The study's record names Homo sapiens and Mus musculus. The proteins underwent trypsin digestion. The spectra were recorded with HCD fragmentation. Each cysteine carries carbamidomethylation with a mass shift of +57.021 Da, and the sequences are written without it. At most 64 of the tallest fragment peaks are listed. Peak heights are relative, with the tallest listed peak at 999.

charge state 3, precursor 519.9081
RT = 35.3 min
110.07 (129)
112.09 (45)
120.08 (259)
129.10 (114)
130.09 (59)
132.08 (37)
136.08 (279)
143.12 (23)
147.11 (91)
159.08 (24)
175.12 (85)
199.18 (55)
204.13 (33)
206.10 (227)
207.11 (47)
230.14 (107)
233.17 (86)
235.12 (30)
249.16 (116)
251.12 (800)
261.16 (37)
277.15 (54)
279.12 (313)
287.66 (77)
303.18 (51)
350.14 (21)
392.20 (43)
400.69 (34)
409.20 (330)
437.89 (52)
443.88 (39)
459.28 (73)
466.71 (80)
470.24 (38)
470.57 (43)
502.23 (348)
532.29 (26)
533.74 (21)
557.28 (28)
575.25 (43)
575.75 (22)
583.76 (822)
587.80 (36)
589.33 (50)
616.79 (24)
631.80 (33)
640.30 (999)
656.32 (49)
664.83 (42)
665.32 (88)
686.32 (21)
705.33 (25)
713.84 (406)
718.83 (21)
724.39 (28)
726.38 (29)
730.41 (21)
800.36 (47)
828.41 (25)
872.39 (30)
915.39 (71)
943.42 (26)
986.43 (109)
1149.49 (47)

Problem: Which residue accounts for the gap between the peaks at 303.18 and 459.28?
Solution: A residue mass of 156.10, that of arginine (R), matches the observed gap of 156.10.

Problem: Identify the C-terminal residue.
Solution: It is arginine (R).

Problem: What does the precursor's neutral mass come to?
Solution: 1556.702 Da, found by subtracting 1.00728 from the m/z and multiplying the difference by 3.

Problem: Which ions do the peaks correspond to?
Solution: y1 +R = 175.12; y3 +AG = 303.18; y4 +R = 459.28; y4²⁺ = 230.14; y5²⁺ +D = 287.66; y7²⁺ +NE = 409.20; y8²⁺ +D = 466.71; y9²⁺ +A = 502.23; y10²⁺ +Y = 583.76; y11²⁺ +L = 640.30; y12²⁺ +F = 713.84; b2 +MF = 279.12; b3 +L = 392.20; y5-NH3 = 557.28; y6-NH3 = 686.32; y7-NH3 = 800.36; y7-NH3²⁺ = 400.69; y8-NH3 = 915.39; y9-NH3 = 986.43; y10-NH3 = 1149.49; y10-NH3²⁺ = 575.25; a2 = 251.12; int. FL-CO = 233.17; int. LY-CO = 249.16; int. FL = 261.16; int. LY = 277.15; int. YAD = 350.14; imm R-NH3 = 112.09; imm F = 120.08; imm Y = 136.08

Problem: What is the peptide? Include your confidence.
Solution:
1. MFLYADNEDRAGR 0.99

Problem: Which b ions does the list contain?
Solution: b2 and b3.

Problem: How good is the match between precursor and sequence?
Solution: The error is -1.1 ppm, given a calculated m/z of 519.9087.

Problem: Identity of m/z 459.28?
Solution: The peak at m/z 459.28 is assigned to y4, which represents the last 4 residues (RAGR), charge 1+.

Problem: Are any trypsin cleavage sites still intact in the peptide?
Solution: 1; cleavage was missed after R10.